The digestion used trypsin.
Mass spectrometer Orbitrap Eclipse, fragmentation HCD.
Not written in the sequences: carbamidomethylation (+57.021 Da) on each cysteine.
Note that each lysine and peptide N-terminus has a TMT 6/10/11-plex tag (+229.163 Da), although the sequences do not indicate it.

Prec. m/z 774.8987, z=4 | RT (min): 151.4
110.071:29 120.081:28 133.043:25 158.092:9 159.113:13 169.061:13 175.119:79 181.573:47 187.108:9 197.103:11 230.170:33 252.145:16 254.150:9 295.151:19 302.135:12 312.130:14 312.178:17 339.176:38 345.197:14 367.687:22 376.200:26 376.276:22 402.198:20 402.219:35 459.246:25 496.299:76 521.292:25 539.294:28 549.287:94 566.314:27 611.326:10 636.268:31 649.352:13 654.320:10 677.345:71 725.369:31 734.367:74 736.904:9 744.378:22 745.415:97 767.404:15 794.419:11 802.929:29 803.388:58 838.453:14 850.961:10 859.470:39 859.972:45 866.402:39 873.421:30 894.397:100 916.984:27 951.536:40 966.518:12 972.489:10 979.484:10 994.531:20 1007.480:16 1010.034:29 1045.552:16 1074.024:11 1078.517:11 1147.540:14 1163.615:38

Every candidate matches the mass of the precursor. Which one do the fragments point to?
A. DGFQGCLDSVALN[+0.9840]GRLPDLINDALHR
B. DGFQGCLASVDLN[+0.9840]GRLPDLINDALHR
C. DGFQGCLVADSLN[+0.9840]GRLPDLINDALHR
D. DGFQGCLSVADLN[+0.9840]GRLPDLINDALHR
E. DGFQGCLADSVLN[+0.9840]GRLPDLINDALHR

Which one? B, DGFQGCLASVDLN[+0.9840]GRLPDLINDALHR. Number of matched b and y ions: 19 for A, 23 for B, 19 for C, 20 for D and 21 for E.

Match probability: 0.99
Ions assigned: 175.119: y1 | 312.178: y2 | 496.299: y4 | 611.326: y5 | 725.369: y6 | 838.453: y7 | 951.536: y8 | 1163.615: y10 | 745.415: y13^2 | 802.929: y14^2 | 859.470: y15^2 | 916.984: y16^2 | 966.518: y17^2 | 1010.034: y18^2 | 1045.552: y19^2 | 345.197: b1 | 402.219: b2 | 549.287: b3 | 677.345: b4 | 734.367: b5 | 894.397: b6 | 1007.480: b7 | 1078.517: b8 | 158.092: y1-17 | 295.151: y2-17 | 736.904: y13-17^2 | 794.419: y14-17^2 | 850.961: y15-17^2 | 1147.540: b9-18 | 521.292: a3 | 649.352: a4 | 866.402: a6 | 979.484: a7 | 159.113: SV-28 internal | 187.108: SV internal | 302.135: SVD internal | 110.071: H immonium | 120.081: F immonium | 133.043: C(cam) immonium | 230.170: tag ion | 859.972: y15^2 isotope